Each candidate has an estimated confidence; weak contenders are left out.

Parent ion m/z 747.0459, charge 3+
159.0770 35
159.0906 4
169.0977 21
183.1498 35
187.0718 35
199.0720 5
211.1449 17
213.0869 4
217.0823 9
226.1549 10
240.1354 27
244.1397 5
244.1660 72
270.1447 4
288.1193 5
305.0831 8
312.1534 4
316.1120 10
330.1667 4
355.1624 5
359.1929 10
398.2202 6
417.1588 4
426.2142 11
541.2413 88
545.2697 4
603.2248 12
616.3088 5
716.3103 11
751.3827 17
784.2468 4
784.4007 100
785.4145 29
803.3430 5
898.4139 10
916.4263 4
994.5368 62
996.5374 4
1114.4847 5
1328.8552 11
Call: DAETGELSLSELPIPAAWDPK, probability 0.99
PTMs: none; Formula: C100H155N23O35; Calculated mass: 2238.1056 Da; Share of listed intensity explained: 87%; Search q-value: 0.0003; Species: Sordaria macrospora; Residues the ladder does not order: D1-A2, G5-E6, S10-L12, P13-I14, P15-A16, P20-K21
Fragment annotation:
159.0770 35 a2
159.0906 4 imm. W
169.0977 21 int(PA)
183.1498 35 int(LP-CO)
187.0718 35 b2
199.0720 5 int(SE-H2O)
211.1449 17 int(LP)
213.0869 4 int(DP)
217.0823 9 int(SE)
226.1549 10 y2-H2O
240.1354 27 int(PAA)
244.1397 5 n/a
244.1660 72 y2
270.1447 4 n/a
288.1193 5 a3
305.0831 8 n/a
312.1534 4 int(ELS-H2O)
316.1120 10 b3
330.1667 4 int(ELS)
355.1624 5 n/a
359.1929 10 y3
398.2202 6 n/a
417.1588 4 b4
426.2142 11 int(PAAW)
541.2413 88 int(PAAWD)
545.2697 4 y4
603.2248 12 b6
616.3088 5 y5
716.3103 11 b7
751.3827 17 n/a
784.2468 4 n/a
784.4007 100 y7
785.4145 29 n/a
803.3430 5 b8
898.4139 10 b9-H2O
916.4263 4 b9
994.5368 62 y9
996.5374 4 n/a
1114.4847 5 b11-H2O
1328.8552 11 n/a

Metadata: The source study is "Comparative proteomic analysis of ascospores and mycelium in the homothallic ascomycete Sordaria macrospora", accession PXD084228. The sample is from Sordaria macrospora. Protease: trypsin. Instrument used: Q Exactive HF. Fragmentation used: HCD.